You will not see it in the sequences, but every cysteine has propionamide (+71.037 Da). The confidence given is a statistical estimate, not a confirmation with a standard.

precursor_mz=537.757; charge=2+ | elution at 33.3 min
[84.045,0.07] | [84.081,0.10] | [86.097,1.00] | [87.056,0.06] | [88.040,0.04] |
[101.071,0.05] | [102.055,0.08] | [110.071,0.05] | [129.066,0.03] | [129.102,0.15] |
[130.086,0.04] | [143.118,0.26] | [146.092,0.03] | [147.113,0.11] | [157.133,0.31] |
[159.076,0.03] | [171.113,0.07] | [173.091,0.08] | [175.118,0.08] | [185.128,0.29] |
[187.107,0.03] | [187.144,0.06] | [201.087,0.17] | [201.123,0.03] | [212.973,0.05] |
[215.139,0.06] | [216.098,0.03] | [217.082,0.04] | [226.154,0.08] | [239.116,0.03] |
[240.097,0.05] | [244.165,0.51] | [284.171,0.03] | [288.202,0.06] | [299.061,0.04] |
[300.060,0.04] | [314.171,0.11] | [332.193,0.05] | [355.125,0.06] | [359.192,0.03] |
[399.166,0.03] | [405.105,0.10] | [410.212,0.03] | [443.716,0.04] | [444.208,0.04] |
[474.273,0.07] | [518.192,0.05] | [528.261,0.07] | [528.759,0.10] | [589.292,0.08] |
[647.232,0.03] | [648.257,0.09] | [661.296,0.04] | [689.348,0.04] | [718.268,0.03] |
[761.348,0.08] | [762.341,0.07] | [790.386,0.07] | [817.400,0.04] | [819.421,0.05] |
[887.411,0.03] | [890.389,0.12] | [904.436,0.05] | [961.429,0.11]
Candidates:
1) IAELCDDPK	90%
Modifications: only the fixed ones; Calculated mass: 1073.5063 Da; Explained intensity: 62%; Cleavages seen: 6 of 8; Protein's organism: Bos taurus; Precursor neutral mass: 1073.499 Da; Stretches of unproven order: L4-D6
Assignments:
[84.045,0.07] = immonium E-18 | [84.081,0.10] = immonium K-17 | [86.097,1.00] = immonium L/I | [87.056,0.06] = ? | [88.040,0.04] = immonium D |
[101.071,0.05] = ? | [102.055,0.08] = immonium E | [110.071,0.05] = ? | [129.066,0.03] = ? | [129.102,0.15] = y1-18 |
[130.086,0.04] = y1-17 | [143.118,0.26] = ? | [146.092,0.03] = ? | [147.113,0.11] = y1 | [157.133,0.31] = a2 |
[159.076,0.03] = ? | [171.113,0.07] = ? | [173.091,0.08] = internal-AE-28 | [175.118,0.08] = ? | [185.128,0.29] = b2 |
[187.107,0.03] = ? | [187.144,0.06] = ? | [201.087,0.17] = internal-AE | [201.123,0.03] = ? | [212.973,0.05] = ? |
[215.139,0.06] = ? | [216.098,0.03] = ? | [217.082,0.04] = ? | [226.154,0.08] = y2-18 | [239.116,0.03] = ? |
[240.097,0.05] = ? | [244.165,0.51] = y2 | [284.171,0.03] = ? | [288.202,0.06] = ? | [299.061,0.04] = ? |
[300.060,0.04] = ? | [314.171,0.11] = b3 | [332.193,0.05] = ? | [355.125,0.06] = ? | [359.192,0.03] = y3 |
[399.166,0.03] = ? | [405.105,0.10] = internal-CDD | [410.212,0.03] = ? | [443.716,0.04] = ? | [444.208,0.04] = ? |
[474.273,0.07] = ? | [518.192,0.05] = internal-LCDD | [528.261,0.07] = ? | [528.759,0.10] = p-18^2 | [589.292,0.08] = ? |
[647.232,0.03] = ? | [648.257,0.09] = ? | [661.296,0.04] = ? | [689.348,0.04] = ? | [718.268,0.03] = ? |
[761.348,0.08] = y6 | [762.341,0.07] = ? | [790.386,0.07] = ? | [817.400,0.04] = ? | [819.421,0.05] = ? |
[887.411,0.03] = ? | [890.389,0.12] = y7 | [904.436,0.05] = ? | [961.429,0.11] = y8

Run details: Sample origin: Bos taurus. Conditions of this sample: strain: German Holstein; material: kidney cortex and medulla; medium: total mixed ration, 15% crude protein. Protease for the digest: trypsin. For these measurements the instrument was Q Exactive HF.